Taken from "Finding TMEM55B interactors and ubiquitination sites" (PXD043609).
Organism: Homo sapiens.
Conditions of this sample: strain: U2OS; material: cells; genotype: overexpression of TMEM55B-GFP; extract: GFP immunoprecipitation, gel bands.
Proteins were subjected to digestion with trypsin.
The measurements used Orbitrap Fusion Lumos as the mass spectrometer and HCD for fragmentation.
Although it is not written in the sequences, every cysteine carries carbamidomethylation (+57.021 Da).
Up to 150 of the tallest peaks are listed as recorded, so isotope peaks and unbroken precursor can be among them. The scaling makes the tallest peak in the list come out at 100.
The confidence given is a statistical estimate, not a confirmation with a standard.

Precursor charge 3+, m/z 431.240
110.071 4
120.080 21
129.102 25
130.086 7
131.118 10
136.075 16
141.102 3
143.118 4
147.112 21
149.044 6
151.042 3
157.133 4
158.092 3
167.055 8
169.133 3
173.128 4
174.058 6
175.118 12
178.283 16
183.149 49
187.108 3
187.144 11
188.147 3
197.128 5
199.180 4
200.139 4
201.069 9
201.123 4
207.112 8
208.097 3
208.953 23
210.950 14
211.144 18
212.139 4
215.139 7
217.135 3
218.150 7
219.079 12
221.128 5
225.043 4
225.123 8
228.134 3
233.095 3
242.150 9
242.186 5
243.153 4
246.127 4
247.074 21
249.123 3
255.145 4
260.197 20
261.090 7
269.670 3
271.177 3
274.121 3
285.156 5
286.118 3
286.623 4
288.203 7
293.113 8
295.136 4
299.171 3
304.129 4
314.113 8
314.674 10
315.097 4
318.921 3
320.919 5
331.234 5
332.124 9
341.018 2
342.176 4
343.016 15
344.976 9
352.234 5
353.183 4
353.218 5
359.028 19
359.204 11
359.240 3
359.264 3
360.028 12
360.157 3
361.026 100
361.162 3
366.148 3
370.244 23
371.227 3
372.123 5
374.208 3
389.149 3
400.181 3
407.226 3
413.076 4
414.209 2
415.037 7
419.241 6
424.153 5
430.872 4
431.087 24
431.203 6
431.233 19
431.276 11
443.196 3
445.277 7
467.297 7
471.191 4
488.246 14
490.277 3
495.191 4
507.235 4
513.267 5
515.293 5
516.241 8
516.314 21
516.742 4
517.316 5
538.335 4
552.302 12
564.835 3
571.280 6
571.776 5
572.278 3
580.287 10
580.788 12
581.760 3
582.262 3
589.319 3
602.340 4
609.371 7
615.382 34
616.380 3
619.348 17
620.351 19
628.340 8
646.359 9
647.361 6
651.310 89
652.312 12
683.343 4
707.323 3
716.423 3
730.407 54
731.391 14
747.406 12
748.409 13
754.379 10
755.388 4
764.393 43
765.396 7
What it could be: {"KLQPAAMYEIK": "fairly high"}
PTMs: none; Share of listed intensity explained: 14%; Bond coverage: 8 of 10; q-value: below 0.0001; Protein's organism: Homo sapiens; Residues whose order the peaks leave open: K1-L2, Y8-E9
Assignments:
mz,ion
129.10,y1-H2O
130.09,y1-NH3
136.08,Y immonium
147.11,y1
242.19,b2
260.20,y2
269.67,b5²⁺
342.18,y5²⁺
352.23,b3-H2O
353.22,b3-NH3
370.24,b3
371.23,y3-H2O
467.30,b4
538.34,b5
552.30,y4
609.37,b6
646.36,p²⁺
683.34,y5
754.38,y6
755.39,y6 iso1